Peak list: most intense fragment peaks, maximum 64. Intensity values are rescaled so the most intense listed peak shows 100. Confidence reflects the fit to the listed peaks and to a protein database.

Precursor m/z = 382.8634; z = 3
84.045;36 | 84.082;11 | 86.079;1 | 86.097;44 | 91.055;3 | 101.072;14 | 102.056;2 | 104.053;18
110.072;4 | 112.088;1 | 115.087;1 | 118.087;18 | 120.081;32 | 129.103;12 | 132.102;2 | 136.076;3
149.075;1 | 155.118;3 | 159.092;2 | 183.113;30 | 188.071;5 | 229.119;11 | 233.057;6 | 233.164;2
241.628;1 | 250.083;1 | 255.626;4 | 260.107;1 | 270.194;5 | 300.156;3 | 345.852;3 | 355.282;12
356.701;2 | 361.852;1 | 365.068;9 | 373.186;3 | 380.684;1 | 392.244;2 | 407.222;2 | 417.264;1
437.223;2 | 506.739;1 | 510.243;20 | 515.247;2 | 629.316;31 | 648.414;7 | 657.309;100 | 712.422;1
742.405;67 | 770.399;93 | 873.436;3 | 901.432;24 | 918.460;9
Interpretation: SERHFIMQV
Confidence in the match: near certain
Not ruled out: -
Mods: none
Chemical formula: C50H79N15O14S
Calculated mass: 1145.5652 Da
Share of listed intensity explained: 78%
Backbone bonds with an ion: 6 of 8
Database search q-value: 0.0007
Taxon: Homo sapiens
Neutral mass: 1145.568 Da
Peaks accounted for:
  118.087 y_1
  373.186 b_3
  510.243 b_4
  255.626 b_4++
  657.309 b_5
  770.399 b_6
  901.432 b_7
  515.247 b_8++
  229.119 y_2-NH3
  506.739 b_8-NH3++
  629.316 a_5
  742.405 a_6
  260.107 int(MQ)
  84.045 imm E-H2O
  86.097 imm L/I
  101.072 imm Q
  102.056 imm E
  104.053 imm M
  110.072 imm H
  112.088 imm R-NH3
  120.081 imm F

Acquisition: Organism of origin: Homo sapiens. Experimental condition: extract: MHC class I immunoprecipitated peptides. No digest: the peptides were measured without adding a protease. Acquisition instrument: orbitrap.